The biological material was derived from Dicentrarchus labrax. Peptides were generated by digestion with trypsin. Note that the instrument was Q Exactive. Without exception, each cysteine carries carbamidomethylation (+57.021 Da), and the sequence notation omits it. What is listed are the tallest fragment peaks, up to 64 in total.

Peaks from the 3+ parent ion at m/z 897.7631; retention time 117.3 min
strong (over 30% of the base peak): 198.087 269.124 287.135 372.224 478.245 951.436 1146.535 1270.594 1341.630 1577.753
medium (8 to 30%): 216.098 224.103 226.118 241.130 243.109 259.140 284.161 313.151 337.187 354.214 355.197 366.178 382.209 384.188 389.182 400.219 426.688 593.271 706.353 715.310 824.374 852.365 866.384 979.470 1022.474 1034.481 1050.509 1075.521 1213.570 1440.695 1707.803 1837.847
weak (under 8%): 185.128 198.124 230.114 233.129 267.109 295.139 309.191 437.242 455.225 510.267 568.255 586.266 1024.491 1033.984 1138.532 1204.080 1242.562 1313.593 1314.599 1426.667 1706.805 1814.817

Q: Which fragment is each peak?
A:
internal AI 185.128
b3-H2O 198.087
internal PQ-CO 198.124
b3 216.098
internal PQ 226.118
internal GTA 230.114
a4 259.140
internal EH 267.109
b4-H2O 269.124
b4 287.135
internal PQS-H2O 295.139
internal PQS 313.151
internal EHV 366.178
a5 372.224
b5-H2O 382.209
internal PQSA 384.188
b5 400.219
internal PQSAA 455.225
y4 478.245
internal PQSAAM 586.266
y5 593.271
y6 706.353
y7 866.384
y8 979.470
y19++ 1033.984
y19++ iso1 1034.481
y9 1050.509
y21++ 1146.535
y10 1213.570
y11 1270.594
y12 1341.630
y13 1440.695
y14 1577.753
y15 1706.805
y15 iso1 1707.803
y16 1837.847

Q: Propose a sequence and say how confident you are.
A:
#1 GGTAIPQSAAMEHVAGYALCLDMTAR: 99%

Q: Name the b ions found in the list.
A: b3, b4 and b5.

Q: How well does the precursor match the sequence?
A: Taking 897.7611 as the calculated m/z, the error equals +2.2 ppm.

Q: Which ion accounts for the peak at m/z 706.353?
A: That's y6 at m/z 706.353, in other words the last 6 residues (LDMTAR), charge 1+.